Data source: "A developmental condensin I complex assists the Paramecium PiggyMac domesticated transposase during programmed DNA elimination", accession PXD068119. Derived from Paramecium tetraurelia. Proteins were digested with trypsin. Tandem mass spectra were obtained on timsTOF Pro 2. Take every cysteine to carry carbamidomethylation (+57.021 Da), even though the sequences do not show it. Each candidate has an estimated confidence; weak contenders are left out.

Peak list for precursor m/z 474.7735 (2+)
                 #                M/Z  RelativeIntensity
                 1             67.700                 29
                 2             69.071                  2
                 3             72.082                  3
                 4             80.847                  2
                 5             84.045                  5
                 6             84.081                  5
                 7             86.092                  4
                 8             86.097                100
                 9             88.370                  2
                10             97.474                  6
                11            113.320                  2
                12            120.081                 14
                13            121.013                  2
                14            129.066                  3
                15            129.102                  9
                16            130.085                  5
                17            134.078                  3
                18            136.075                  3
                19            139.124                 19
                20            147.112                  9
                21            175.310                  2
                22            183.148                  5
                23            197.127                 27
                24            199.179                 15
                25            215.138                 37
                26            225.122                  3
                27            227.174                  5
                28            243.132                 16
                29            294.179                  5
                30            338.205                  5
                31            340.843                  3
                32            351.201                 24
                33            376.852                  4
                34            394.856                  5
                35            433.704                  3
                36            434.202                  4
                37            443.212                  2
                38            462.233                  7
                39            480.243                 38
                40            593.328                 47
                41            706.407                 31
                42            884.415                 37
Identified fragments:
mz,ion
147.112,y1
294.179,y2
351.201,y3
480.243,y4
593.328,y5
706.407,y6
243.132,b2
129.102,y1-H2O
130.085,y1-NH3
462.233,y4-H2O
225.122,b2-H2O
338.205,b3-H2O
215.138,a2
199.179,II-CO internal
227.174,II internal
84.045,immonium E-H2O
84.081,immonium K-NH3
86.097,immonium L/I
120.081,immonium F
Peptide matches:
1. EIIIEGFK [0.99]
Mods: none; Matched intensity: 69%; Cleavages seen: 6 of 7; Precursor neutral mass: 947.532 Da; Residues the ladder does not order: E1-I2